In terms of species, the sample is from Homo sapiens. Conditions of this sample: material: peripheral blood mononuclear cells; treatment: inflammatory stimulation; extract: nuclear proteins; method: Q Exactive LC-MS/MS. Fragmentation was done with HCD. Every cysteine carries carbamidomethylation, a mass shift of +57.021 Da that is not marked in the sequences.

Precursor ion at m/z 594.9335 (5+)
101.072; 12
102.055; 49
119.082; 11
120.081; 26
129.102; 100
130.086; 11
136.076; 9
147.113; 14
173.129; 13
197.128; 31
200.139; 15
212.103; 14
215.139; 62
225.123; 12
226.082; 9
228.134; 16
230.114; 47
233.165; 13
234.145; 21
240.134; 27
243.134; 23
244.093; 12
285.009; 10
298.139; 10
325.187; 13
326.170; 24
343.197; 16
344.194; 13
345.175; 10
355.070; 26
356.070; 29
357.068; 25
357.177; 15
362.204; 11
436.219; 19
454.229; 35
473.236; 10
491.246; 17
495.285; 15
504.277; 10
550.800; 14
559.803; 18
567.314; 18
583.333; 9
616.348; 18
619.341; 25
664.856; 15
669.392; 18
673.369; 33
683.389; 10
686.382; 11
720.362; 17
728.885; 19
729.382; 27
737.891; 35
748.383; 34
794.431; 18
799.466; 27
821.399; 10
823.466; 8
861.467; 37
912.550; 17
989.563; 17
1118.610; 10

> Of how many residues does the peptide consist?
The peptide is 25 residues long.

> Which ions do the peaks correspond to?
101.072 -> imm(Q) | 102.055 -> a1 | 129.102 -> y1-H2O | 130.086 -> y1-NH3 | 147.113 -> y1 | 200.139 -> NL-CO internal | 212.103 -> TQ-H2O internal | 215.139 -> a2 | 225.123 -> b2-H2O | 226.082 -> EN-H2O internal | 228.134 -> NL internal | 230.114 -> TQ internal | 234.145 -> y2 | 243.134 -> b2 | 244.093 -> EN internal | 325.187 -> LTQ-H2O internal | 326.170 -> b3-H2O | 343.197 -> LTQ internal | 344.194 -> y3-H2O | 345.175 -> y3-NH3 | 357.177 -> LEN internal | 362.204 -> y3 | 454.229 -> b4-H2O | 473.236 -> y4-H2O | 491.246 -> y4 | 495.285 -> y8^2 | 550.800 -> y9-H2O^2 | 559.803 -> y9^2 | 567.314 -> b5-H2O | 583.333 -> b10-H2O^2 | 616.348 -> y10^2 | 619.341 -> y5 | 664.856 -> y11-NH3^2 | 673.369 -> y11^2 | 683.389 -> b12-H2O^2 | 728.885 -> y12-H2O^2 | 729.382 -> y12-NH3^2 | 737.891 -> y12^2 | 748.383 -> y6 | 794.431 -> y13^2 | 823.466 -> b7-H2O | 861.467 -> y7 | 989.563 -> y8 | 1118.610 -> y9

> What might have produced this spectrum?
  ELTQIKQKVDSLLENLEKIEKEQSK: 99%

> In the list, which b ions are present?
b2.

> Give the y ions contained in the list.
y1, y2, y3, y4, y5, y6, y7, y8, y9, y10, y11, y12 and y13.

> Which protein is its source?
Heterogeneous nuclear ribonucleoprotein C-like 1 (HNRNPCL1, O60812), residues 186 to 210; the same sequence is also encoded elsewhere (other genes: 2).